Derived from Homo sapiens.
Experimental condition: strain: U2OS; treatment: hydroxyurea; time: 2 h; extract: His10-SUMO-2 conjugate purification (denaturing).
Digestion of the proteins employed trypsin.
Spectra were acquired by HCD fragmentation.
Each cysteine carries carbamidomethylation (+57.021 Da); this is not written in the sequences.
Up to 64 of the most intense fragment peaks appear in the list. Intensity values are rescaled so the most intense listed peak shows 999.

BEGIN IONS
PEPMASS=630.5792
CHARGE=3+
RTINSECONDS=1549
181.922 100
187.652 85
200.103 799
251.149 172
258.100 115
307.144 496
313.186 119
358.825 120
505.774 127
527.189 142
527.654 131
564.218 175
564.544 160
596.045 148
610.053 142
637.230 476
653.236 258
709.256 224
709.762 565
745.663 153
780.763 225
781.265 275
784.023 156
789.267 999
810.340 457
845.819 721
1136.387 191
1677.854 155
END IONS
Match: (carb)-GVLCSGHGECHCGECK
How sure: 90%
Other candidates: n/a
PTMs: carbamylation on the N-terminus | Monoisotopic mass: 1888.7073 Da | Mass error: +4.5 ppm | Bond coverage: 7 of 15 | From protein: Integrin beta-5 (ITGB5, P18084) | Protein positions: 560-575 | Species: Homo sapiens | Measured neutral mass: 1888.716 Da | Residues the ladder does not order: G1-V2, S5-G6, G8-H11, C12-E14, C15-K16
Peak labels: b2 = 200.103, y2 = 307.144, b3 = 313.186, y10++ = 637.230, y5 = 653.236, y12++ = 709.256, y13-NH3++ = 780.763, y13-NH3++ iso1 = 781.265, y13++ = 789.267, y14++ = 845.819, y9 = 1136.387